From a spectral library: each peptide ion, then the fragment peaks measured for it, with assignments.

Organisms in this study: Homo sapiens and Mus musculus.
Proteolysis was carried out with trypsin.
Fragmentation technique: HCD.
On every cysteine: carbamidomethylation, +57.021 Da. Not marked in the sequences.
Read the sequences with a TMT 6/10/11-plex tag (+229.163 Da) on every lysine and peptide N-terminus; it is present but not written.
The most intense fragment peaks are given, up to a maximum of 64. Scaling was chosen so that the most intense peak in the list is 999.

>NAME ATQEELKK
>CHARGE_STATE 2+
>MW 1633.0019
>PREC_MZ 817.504
{155.126, 33};
{156.123, 38};
{158.135, 37};
{173.149, 46};
{175.156, 33};
{176.159, 57};
{186.154, 30};
{188.158, 55};
{230.144, 51};
{230.170, 999} (tag ion);
{248.178, 42};
{273.212, 183} (a(1));
{301.207, 220} (b(1));
{313.243, 52};
{358.227, 32};
{374.262, 39} (a(2));
{376.276, 378} (y(1));
{402.256, 131} (b(2));
{415.232, 29};
{416.234, 305};
{447.314, 47};
{501.326, 32};
{529.319, 121};
{530.316, 87} (b(3));
{560.397, 158};
{600.359, 113};
{618.367, 62};
{629.873, 86} (b(7)++);
{631.368, 71};
{631.883, 72};
{632.386, 86};
{638.880, 79};
{659.363, 184} (b(4));
{667.404, 71} (y(7)++);
{733.534, 140} (y(2));
{738.944, 65};
{740.445, 46};
{760.401, 49} (a(5));
{788.400, 220} (b(5));
{789.435, 92};
{795.490, 39};
{799.495, 64};
{800.475, 90};
{808.501, 101} (parent-H2O++);
{846.615, 90} (y(3));
{901.479, 91} (b(6));
{918.518, 47};
{975.659, 95} (y(4));
{1101.615, 76};
{1104.679, 87};
{1232.748, 61} (y(6));
{1258.743, 95} (b(7));
{1276.748, 45};
{1319.762, 45};
{1333.807, 86} (y(7));
{1404.844, 129};
{1458.862, 74};
{1459.840, 62};
{1461.870, 66};
{1475.882, 243};
{1476.883, 448};
{1478.890, 322};
{1479.891, 369};
{1532.196, 33}
Estimated probability: 0.90

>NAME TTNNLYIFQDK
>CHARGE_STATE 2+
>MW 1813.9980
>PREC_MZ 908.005
{136.075, 31} (immonium Y);
{136.169, 21};
{142.315, 23};
{144.419, 23};
{147.757, 23};
{149.291, 42};
{149.301, 50};
{162.838, 25};
{173.148, 53};
{175.119, 56};
{175.156, 43};
{186.152, 40};
{188.159, 72};
{229.165, 30};
{230.170, 999} (tag ion);
{245.095, 53};
{248.180, 172};
{271.709, 34};
{287.191, 43};
{288.203, 59};
{303.223, 84} (a(1));
{329.239, 32};
{331.218, 177} (b(1));
{343.252, 39};
{376.276, 635} (y(1));
{432.267, 68} (b(2));
{460.279, 50};
{471.316, 34};
{491.307, 113} (y(2));
{518.312, 51} (a(3));
{546.310, 121} (b(3));
{561.328, 82};
{563.337, 49};
{619.359, 127} (y(3));
{632.358, 85} (a(4));
{643.328, 32} (b(4)-NH3);
{656.396, 44};
{660.352, 255} (b(4));
{674.413, 98};
{745.439, 126} (a(5));
{766.431, 304} (y(4));
{767.444, 35};
{773.437, 332} (b(5));
{875.993, 67};
{879.516, 131} (y(5));
{891.450, 37};
{899.487, 49} (parent-NH3++);
{936.500, 353} (b(6));
{1042.586, 114} (y(6));
{1049.584, 232} (b(7));
{1155.667, 55} (y(7));
{1196.657, 69} (b(8));
{1269.718, 46} (y(8));
{1439.755, 63};
{1585.852, 53};
{1640.851, 46};
{1656.901, 43};
{1657.873, 127};
{1658.854, 54};
{1659.879, 60}
Estimated probability: 0.99

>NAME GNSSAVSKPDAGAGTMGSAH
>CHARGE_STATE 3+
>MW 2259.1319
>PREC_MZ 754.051
{110.071, 461} (immonium H);
{122.842, 39};
{124.374, 44};
{133.845, 43};
{138.054, 107};
{149.296, 129};
{156.063, 57};
{156.076, 999} (y(1));
{209.103, 68} (y(2)-H2O);
{227.113, 161} (y(2));
{229.167, 64};
{230.169, 657} (tag ion);
{248.180, 103};
{257.169, 115};
{286.642, 54};
{314.144, 59} (y(3));
{371.167, 92} (y(4));
{376.275, 180};
{393.229, 81};
{488.260, 74} (b(3));
{521.299, 63};
{522.291, 142};
{575.294, 104} (b(4));
{581.348, 92};
{595.349, 158} (b(8)++);
{595.850, 336};
{610.385, 86};
{620.367, 68};
{621.365, 161};
{626.407, 166};
{644.868, 127};
{646.333, 135} (b(5));
{690.402, 267};
{701.385, 286} (b(10)++);
{708.390, 74};
{722.386, 73};
{722.875, 75};
{736.903, 105} (b(11)++);
{745.410, 167} (b(6));
{765.411, 90} (b(12)++);
{765.923, 110};
{829.444, 145} (b(14)++);
{858.459, 86};
{866.972, 74};
{871.471, 97};
{879.966, 101} (b(15)++);
{880.475, 138} (b(15)++ isotope);
{1004.025, 95};
{1009.019, 118};
{1054.013, 75};
{1121.758, 85};
{1350.783, 129};
{1351.749, 169};
{1353.751, 107};
{1953.072, 70}
Estimated probability: 0.99

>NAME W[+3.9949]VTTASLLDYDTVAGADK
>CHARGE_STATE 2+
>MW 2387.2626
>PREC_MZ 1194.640
{138.054, 64};
{149.290, 135};
{149.302, 108};
{188.158, 67};
{196.733, 56};
{205.368, 71};
{230.169, 977} (tag ion);
{235.073, 71};
{376.274, 999} (y(1));
{392.249, 361} (a(1));
{420.243, 581} (b(1));
{491.309, 280};
{519.313, 253} (b(2));
{562.338, 127} (y(3));
{573.313, 102};
{619.359, 263} (y(4));
{690.394, 264} (y(5));
{703.389, 97} (b(4)-H2O);
{721.408, 230} (b(4));
{723.687, 71};
{789.463, 129} (y(6));
{792.442, 297} (b(5));
{861.462, 116} (b(6)-H2O);
{879.472, 355} (b(6));
{890.507, 237} (y(7));
{974.545, 123} (b(7)-H2O);
{992.557, 158} (b(7));
{1005.531, 110} (y(8));
{1168.583, 109};
{1169.595, 155};
{1186.129, 93} (parent-NH3++);
{1220.651, 141} (b(9));
{1221.658, 237};
{1284.643, 145};
{1397.717, 141};
{1461.351, 85};
{1499.764, 176}
Estimated probability: 0.90